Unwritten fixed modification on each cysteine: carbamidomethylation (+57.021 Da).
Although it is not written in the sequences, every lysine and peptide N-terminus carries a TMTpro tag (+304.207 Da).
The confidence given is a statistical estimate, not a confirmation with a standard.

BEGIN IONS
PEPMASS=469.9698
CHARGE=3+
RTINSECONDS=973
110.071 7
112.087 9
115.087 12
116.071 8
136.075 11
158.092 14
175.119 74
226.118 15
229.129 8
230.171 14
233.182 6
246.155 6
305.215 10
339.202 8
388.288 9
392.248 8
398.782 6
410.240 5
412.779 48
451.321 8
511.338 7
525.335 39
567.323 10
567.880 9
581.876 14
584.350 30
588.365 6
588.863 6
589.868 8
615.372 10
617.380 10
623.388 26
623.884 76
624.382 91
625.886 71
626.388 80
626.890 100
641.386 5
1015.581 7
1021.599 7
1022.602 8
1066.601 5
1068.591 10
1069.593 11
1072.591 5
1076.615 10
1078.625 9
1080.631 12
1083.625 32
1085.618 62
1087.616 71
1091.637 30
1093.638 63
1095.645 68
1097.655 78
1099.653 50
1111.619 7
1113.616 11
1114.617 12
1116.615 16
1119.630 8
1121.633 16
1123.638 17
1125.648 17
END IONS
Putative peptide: SKPQLAR, confident, 99%
Formula: C50[13C]14H112N14[15N]4O16
Calculated mass: 1406.8855 Da
Precursor mass error: +1.5 ppm
Intensity explained: 18%
Backbone bonds with an ion: 5 of 6
Ions assigned: y1 (175.119), y2 (246.155), y5 (584.350), b1 (392.248), b2++ (412.779), b4++ (525.335), b5++ (581.876), y1-NH3 (158.092), y2-NH3 (229.129), y5-NH3 (567.323), imm. R-NH3 (112.087), intact tag (305.215)

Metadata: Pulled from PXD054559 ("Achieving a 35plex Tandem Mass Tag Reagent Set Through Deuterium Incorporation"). The sample material stems from Homo sapiens. Protease: trypsin. Note that fragmentation was by HCD.